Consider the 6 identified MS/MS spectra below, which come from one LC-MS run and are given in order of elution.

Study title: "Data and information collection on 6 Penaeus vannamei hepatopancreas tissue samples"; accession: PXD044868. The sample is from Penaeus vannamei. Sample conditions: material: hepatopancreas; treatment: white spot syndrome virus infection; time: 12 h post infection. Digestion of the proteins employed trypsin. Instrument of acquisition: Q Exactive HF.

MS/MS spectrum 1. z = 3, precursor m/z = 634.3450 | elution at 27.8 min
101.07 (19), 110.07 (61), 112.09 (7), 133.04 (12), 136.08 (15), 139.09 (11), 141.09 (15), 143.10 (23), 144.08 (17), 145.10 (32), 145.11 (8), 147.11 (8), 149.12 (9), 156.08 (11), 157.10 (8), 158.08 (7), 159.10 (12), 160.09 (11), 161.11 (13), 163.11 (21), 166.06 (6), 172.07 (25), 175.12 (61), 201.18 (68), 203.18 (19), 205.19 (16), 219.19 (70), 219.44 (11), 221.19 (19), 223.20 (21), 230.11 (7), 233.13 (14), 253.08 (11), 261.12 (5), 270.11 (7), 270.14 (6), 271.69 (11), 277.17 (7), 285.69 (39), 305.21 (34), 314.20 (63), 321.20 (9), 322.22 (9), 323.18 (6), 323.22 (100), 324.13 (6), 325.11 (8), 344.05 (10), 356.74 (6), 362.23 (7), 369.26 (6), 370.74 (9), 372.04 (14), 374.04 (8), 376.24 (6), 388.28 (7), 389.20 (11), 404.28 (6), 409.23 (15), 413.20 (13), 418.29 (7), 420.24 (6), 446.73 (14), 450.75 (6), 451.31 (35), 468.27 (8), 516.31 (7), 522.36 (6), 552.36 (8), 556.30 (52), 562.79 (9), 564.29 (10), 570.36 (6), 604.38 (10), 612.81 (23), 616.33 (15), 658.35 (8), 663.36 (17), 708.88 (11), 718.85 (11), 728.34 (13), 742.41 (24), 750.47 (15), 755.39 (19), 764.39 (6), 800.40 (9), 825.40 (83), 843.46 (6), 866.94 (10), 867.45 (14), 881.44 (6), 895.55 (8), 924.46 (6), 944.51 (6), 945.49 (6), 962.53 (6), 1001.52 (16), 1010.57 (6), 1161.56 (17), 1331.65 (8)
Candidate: [iTRAQ8plex]-KHGLC[Carbamidomethyl]GTTPEELVR - fairly confident, 85%; else K[iTRAQ8plex]HGLC[Carbamidomethyl]GTTPEELVR - doubtful, 10%
These differ only in where the modification sits.
Elemental formula: C74[13C]7H137N24[15N]O25S
Theoretical neutral mass: 1900.0143 Da
Ion assignments, assuming the first:
* 314.20 = b(3)(2+)
* 110.07 = imm. H
* 175.12 = y(1)
* 285.69 = b(2)(2+)
* 305.21 = whole tag
* 742.41 = y(6)
* 1161.56 = y(10)
* 1001.52 = y(9)
* 133.04 = imm. C(cam)
* 370.74 = b(4)(2+)
* 1331.65 = y(12)
* 552.36 = b(2)-H2O
* 362.23 = b(4)-NH3(2+)
* 112.09 = imm. R-NH3
* 516.31 = y(4)
* 277.17 = b(2)-NH3(2+)
* 570.36 = b(2)
* 450.75 = b(5)(2+)
* 843.46 = y(7)
* 369.26 = y(3)-H2O
* 323.18 = y(5)(2+)
* 944.51 = y(8)

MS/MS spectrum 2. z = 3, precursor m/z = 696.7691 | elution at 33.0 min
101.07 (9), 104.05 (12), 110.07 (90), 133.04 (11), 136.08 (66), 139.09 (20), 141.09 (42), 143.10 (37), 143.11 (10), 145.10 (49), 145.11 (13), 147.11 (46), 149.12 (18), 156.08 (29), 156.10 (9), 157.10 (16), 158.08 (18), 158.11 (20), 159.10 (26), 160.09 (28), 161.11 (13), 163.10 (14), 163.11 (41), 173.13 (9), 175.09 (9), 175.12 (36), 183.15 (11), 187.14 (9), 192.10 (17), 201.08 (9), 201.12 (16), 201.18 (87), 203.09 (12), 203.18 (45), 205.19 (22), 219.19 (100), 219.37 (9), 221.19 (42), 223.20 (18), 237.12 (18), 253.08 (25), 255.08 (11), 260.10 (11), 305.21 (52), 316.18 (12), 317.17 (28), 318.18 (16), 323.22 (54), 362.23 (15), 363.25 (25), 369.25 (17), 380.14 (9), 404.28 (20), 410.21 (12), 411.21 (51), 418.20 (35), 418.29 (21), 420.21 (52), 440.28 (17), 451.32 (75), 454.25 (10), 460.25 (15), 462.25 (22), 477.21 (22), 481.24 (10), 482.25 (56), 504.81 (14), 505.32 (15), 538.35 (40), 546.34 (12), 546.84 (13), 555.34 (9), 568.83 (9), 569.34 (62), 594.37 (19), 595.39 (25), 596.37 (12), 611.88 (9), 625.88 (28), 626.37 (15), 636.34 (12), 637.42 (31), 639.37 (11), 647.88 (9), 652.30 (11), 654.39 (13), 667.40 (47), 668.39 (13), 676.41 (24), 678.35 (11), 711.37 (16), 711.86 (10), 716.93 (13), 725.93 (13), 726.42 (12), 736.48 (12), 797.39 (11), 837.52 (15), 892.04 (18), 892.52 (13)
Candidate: [iTRAQ8plex]-K[iTRAQ8plex]AAEELTVVSK[iTRAQ8plex] with an M+1 precursor - confident, 99%
Elemental formula: C72[13C]21H163N22[15N]3O27
Theoretical neutral mass: 2086.2766 Da
Source protein: Putative methylthioribose-1-phosphate isomerase-like (C7M84_010329, A0A3R7MWI3)
Ion assignments:
* 451.32 = y(1)
* 569.34 = b(5)(2+)
* 667.40 = b(7)-H2O(2+)
* 538.35 = y(2)
* 637.42 = y(3)
* 625.88 = b(6)(2+)
* 676.41 = b(7)(2+)
* 369.25 = b(1)(2+)
* 505.32 = b(4)(2+) iso1
* 837.52 = y(5)
* 504.81 = b(4)(2+)
* 725.93 = b(8)(2+)
* 716.93 = b(8)-H2O(2+)
* 736.48 = y(4)

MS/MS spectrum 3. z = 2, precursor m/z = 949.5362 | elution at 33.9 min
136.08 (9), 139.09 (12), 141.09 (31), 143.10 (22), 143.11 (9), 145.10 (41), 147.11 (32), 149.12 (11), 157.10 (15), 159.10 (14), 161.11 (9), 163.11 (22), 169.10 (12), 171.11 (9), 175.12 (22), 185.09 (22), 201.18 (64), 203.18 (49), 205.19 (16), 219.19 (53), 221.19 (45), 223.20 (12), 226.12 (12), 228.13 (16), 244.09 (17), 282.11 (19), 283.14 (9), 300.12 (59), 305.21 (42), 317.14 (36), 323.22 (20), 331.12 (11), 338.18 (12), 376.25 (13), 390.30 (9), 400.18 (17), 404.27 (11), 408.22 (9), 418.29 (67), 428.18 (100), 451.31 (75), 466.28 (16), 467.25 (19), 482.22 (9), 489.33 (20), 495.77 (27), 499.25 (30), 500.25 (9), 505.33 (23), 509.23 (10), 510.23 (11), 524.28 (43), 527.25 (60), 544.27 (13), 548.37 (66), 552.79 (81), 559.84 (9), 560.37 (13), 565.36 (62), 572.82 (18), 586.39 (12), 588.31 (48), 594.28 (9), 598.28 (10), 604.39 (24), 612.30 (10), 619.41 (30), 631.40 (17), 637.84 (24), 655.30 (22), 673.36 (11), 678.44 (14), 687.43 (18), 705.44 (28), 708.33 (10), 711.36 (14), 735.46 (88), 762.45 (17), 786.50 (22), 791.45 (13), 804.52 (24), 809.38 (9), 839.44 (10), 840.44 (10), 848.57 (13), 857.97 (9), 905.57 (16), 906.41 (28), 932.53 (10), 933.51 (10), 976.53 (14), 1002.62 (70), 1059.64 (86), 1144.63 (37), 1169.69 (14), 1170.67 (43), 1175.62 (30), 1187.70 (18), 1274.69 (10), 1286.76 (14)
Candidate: LAPSDQVQGPGIGINK[iTRAQ8plex] - confident, 99%
Elemental formula: C76[13C]7H140N23[15N]O26
Theoretical neutral mass: 1897.0576 Da
Source protein: Aminopeptidase (C7M84_014558, A0A423ST31)
Ion assignments:
* 428.18 = int(PSDQ)
* 735.46 = y(4)
* 1059.64 = y(8)
* 451.31 = y(1)
* 1002.62 = y(7)
* 565.36 = y(2)
* 527.25 = int(PSDQV)
* 300.12 = int(PSD)
* 1170.67 = y(9)-NH3
* 655.30 = int(PSDQVQ)
* 282.11 = int(PSD-H2O)
* 1187.70 = y(9)
* 905.57 = y(6)
* 228.13 = int(GIG)
* 711.36 = b(7)
* 1286.76 = y(10)
* 678.44 = y(3)
* 331.12 = int(SDQ)
* 612.30 = b(6)
* 594.28 = b(6)-H2O
* 283.14 = int(QGP)

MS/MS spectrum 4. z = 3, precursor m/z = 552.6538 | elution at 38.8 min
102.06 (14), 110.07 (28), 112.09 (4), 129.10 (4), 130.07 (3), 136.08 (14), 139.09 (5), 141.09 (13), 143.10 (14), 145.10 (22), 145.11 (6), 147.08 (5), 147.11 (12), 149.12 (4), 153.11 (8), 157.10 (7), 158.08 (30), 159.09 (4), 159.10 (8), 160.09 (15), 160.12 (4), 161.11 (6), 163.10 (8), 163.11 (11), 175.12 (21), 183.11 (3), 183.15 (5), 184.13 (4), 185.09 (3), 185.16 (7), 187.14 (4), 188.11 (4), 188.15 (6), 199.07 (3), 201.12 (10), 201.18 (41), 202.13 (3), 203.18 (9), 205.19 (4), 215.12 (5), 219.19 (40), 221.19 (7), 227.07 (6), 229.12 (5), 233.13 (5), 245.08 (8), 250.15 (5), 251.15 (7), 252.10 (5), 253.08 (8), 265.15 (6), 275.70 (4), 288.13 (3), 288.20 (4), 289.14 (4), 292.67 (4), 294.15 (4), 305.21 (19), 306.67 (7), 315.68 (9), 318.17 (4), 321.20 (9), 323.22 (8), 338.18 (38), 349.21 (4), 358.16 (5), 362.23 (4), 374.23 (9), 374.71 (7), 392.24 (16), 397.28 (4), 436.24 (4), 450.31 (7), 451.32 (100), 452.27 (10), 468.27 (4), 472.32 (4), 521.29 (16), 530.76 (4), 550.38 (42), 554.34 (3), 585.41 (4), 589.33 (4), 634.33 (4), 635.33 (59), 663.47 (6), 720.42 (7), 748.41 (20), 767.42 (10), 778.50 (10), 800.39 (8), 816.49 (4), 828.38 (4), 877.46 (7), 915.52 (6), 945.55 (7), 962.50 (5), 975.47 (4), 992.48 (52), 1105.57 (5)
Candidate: [iTRAQ8plex]-SENLEDLVK[iTRAQ8plex] with an M+1 precursor - confident, 99%
Elemental formula: C58[13C]14H123N17[15N]2O24
Theoretical neutral mass: 1653.9399 Da
Source protein: Prostaglandin E synthase 2 (C7M84_001069, A0A423TUT8)
Ion assignments:
* 451.32 = y(1)
* 635.33 = b(3)
* 992.48 = b(6)
* 550.38 = y(2)
* 748.41 = b(4)
* 521.29 = b(2)
* 392.24 = b(1)
* 102.06 = imm. E
* 778.50 = y(4)
* 877.46 = b(5)
* 663.47 = y(3)
* 358.16 = int(LED)
* 1105.57 = b(7)
* 275.70 = y(2)(2+)

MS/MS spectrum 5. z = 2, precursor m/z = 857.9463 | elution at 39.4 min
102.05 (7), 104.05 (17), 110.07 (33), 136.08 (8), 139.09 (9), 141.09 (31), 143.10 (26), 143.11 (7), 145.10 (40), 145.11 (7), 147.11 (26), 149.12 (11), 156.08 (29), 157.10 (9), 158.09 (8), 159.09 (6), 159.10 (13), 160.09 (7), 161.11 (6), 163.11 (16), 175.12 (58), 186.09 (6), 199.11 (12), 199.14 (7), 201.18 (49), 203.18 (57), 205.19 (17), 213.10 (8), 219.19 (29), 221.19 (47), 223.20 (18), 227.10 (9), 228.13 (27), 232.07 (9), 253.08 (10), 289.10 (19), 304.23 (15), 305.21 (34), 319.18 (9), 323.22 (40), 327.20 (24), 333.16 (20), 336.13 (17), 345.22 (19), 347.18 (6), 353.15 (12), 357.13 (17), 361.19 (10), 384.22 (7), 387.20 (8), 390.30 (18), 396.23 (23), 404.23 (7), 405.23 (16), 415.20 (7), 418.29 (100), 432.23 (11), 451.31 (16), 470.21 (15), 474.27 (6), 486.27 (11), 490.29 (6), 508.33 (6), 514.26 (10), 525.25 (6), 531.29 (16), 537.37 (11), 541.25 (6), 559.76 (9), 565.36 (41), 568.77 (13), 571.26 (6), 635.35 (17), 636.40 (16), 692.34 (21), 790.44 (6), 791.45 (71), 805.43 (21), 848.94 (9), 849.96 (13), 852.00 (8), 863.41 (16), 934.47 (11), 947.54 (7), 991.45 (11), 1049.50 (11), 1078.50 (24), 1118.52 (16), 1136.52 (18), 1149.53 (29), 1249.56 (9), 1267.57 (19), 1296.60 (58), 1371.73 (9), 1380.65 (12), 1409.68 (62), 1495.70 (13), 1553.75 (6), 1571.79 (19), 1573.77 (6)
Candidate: [iTRAQ8plex]-LFASQGNASEMVR with an M+1 precursor - confident, 99%
Elemental formula: C66[13C]7H120N21[15N]O23S
Theoretical neutral mass: 1712.8823 Da
Source protein: Talin-1 (C7M84_017128, A0A423SL60)
Ion assignments:
* 418.29 = b(1)
* 175.12 = y(1)
* 1296.60 = y(12)
* 565.36 = b(2)
* 1149.53 = y(11)
* 1078.50 = y(10)
* 692.34 = y(6)
* 390.30 = a(1)
* 104.05 = imm. M
* 863.41 = y(8)
* 636.40 = b(3)
* 405.23 = y(3)
* 537.37 = a(2)
* 991.45 = y(9)
* 848.94 = precursor-NH3(2+)
* 158.09 = y(1)-NH3
* 102.05 = imm. E

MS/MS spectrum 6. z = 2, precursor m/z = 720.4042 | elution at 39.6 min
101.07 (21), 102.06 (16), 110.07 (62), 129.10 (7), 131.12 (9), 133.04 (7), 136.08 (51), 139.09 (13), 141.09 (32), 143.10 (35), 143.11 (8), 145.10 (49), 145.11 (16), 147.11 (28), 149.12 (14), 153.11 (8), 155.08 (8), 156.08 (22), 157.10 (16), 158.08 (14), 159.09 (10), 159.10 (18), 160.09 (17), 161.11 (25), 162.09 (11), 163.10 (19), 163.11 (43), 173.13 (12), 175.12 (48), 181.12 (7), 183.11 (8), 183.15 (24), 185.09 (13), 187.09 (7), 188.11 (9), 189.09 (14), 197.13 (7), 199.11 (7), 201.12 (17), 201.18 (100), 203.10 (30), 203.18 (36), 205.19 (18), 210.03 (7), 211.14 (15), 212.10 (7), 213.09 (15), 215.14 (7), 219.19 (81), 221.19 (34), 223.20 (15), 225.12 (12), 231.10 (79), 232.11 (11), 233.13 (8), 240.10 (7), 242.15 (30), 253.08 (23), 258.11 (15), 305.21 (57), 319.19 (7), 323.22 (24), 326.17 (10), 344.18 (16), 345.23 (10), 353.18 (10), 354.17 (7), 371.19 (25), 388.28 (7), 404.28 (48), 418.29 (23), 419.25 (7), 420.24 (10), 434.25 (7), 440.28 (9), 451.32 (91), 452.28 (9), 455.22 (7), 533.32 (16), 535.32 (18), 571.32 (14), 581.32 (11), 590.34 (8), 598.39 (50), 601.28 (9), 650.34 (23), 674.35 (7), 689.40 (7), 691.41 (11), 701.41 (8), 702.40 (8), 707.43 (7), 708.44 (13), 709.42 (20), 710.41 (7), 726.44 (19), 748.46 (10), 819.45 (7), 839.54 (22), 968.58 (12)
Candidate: TELQELQFK[iTRAQ8plex] - confident, 99%
Elemental formula: C58[13C]7H106N15[15N]O20
Theoretical neutral mass: 1438.7974 Da
Source protein: Synaptosomal-associated protein (C7M84_013203, A0A423SWU4)
Ion assignments:
* 451.32 = y(1)
* 231.10 = b(2)
* 598.39 = y(2)
* 203.10 = a(2)
* 839.54 = y(4)
* 101.07 = imm. Q
* 709.42 = y(3)-NH3
* 726.44 = y(3)
* 102.06 = imm. E
* 344.18 = b(3)
* 213.09 = b(2)-H2O
* 968.58 = y(5)
* 326.17 = b(3)-H2O
* 601.28 = b(5)
* 455.22 = b(4)-NH3